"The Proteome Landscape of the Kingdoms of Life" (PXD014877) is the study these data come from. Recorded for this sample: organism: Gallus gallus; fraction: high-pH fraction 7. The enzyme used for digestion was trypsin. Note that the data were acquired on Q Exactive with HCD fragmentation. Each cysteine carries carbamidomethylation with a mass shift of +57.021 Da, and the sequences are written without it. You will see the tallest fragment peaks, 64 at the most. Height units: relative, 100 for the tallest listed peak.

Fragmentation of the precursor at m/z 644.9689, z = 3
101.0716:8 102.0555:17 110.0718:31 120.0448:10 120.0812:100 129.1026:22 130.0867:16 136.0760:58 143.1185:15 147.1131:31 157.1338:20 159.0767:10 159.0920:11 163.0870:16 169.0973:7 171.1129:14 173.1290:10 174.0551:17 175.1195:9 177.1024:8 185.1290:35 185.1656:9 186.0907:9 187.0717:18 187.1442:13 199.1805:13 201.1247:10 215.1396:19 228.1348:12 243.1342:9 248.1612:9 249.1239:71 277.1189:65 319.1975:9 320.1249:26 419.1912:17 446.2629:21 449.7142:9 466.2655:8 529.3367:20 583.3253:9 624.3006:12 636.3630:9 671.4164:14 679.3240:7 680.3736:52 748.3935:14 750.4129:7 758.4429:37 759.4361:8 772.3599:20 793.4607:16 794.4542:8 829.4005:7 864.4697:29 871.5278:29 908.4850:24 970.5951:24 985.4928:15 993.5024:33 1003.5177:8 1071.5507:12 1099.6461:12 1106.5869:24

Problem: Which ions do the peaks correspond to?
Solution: 147.1131 (y1+), 446.2629 (y4+), 583.3253 (y5+), 680.3736 (y6+), 793.4607 (y7+), 908.4850 (y8+), 1071.5507 (y9+), 679.3240 (y12++), 772.3599 (y14++), 277.1189 (b2+), 129.1026 (y1-H2O+), 130.0867 (y1-NH3+), 249.1239 (a2+), 143.1185 (int. IG-CO), 159.0767 (int. GE-CO), 171.1129 (int. IG), 187.0717 (int. GE), 215.1396 (int. EI-CO), 243.1342 (int. EI), 102.0555 (Imm-E), 110.0718 (Imm-H), 120.0812 (Imm-F), 136.0760 (Imm-Y)

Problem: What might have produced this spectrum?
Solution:
1. FEIGEGDNYDLPHGLEK | 99%

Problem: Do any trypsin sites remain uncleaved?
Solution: No, none.